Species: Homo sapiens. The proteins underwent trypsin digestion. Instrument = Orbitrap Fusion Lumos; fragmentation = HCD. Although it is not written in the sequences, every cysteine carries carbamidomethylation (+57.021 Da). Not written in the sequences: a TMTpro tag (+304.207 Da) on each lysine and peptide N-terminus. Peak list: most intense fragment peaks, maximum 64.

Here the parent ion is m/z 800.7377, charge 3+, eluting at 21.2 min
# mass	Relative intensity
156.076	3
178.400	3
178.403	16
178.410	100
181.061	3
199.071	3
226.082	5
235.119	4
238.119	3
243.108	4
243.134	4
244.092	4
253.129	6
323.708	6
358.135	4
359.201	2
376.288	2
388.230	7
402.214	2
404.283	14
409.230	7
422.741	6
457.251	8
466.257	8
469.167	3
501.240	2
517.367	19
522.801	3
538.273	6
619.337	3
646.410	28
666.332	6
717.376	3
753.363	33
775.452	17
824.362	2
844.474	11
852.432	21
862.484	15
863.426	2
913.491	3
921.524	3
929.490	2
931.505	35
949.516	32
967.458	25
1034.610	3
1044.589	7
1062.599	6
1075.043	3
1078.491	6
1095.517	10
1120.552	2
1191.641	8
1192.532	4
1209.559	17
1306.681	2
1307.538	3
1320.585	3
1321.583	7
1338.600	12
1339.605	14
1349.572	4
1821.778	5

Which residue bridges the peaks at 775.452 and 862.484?
Spacing 87.032 -> serine (S), residue mass 87.032.

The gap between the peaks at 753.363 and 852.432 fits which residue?
The observed gap, 99.069, agrees with the residue mass of valine (V), 99.068.

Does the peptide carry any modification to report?
No modification to report.

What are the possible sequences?
VLEESSIENQDVSQERPH
Chance of being right: 99%
Alternatives: -

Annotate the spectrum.
| m/z | ion |
|---|---|
| 156.076 | y1 |
| 226.082 | int. EN-H2O |
| 235.119 | y2-H2O |
| 243.108 | int. NQ |
| 243.134 | int. LE |
| 244.092 | int. EN |
| 253.129 | y2 |
| 358.135 | int. NQD |
| 376.288 | a1 |
| 404.283 | b1 |
| 409.230 | y3 |
| 501.240 | int. SQER |
| 517.367 | b2 |
| 538.273 | y4 |
| 646.410 | b3 |
| 666.332 | y5 |
| 753.363 | y6 |
| 775.452 | b4 |
| 844.474 | b5-H2O |
| 852.432 | y7 |
| 862.484 | b5 |
| 921.524 | a6 |
| 931.505 | b6-H2O |
| 949.516 | b6 |
| 967.458 | y8 |
| 1034.610 | a7 |
| 1044.589 | b7-H2O |
| 1062.599 | b7 |
| 1078.491 | y9-NH3 |
| 1095.517 | y9 |
| 1191.641 | b8 |
| 1192.532 | y10-NH3 |
| 1209.559 | y10 |
| 1320.585 | y11-H2O |
| 1321.583 | y11-NH3 |
| 1338.600 | y11 |
| 1339.605 | y11 13C |

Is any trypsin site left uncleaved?
None.